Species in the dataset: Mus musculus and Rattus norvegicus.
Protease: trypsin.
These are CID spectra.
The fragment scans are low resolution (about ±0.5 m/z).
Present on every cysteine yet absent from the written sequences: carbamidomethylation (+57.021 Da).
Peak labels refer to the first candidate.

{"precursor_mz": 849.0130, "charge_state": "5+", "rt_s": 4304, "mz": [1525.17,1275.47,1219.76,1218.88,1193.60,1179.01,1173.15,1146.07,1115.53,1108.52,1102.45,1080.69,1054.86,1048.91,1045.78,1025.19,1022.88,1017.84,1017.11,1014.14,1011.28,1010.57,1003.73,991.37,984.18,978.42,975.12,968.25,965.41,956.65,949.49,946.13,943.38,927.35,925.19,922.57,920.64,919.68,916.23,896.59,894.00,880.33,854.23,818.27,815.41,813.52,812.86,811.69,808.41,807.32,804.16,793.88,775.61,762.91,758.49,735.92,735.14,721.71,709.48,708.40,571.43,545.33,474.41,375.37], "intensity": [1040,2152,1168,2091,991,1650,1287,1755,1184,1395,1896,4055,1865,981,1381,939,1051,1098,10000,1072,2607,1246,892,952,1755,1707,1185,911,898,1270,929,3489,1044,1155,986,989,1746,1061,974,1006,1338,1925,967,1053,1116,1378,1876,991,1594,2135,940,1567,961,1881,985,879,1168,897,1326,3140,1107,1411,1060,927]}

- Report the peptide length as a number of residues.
  37 residues in total.

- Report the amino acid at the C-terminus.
  K, that is, lysine.

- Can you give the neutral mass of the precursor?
  In daltons, 4240.029, from (m/z − 1.00728) × 5.

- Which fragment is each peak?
  375.37 y3
474.41 y4
545.33 y5
708.40 y6
807.32 y7
920.64 y8
1080.69 y9
1193.60 y10
968.25 y17++
571.43 b10++
1218.88 b21++
1275.47 b22++
946.13 b25+++
1525.17 b27++
1017.11 b27+++
1054.86 b28+++
709.48 y6 isotope

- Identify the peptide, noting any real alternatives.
  VPTHIVDYSEAEQSDEQLHQEISQANVICIVYAVNNK
Match probability: 99%
Lower-ranked matches: none

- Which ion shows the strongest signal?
  m/z 1017.11 = b27+++; the first 27 residues (VPTHIVDYSEAEQSDEQLHQEISQANV), charge 3+.

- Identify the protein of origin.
  Mitochondrial Rho GTPase 1 (Rhot1, Q8BG51, Mus musculus), residues 64 to 100 (shared; other genes: 1).

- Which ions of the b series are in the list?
  b10, b21, b22, b25, b27 and b28.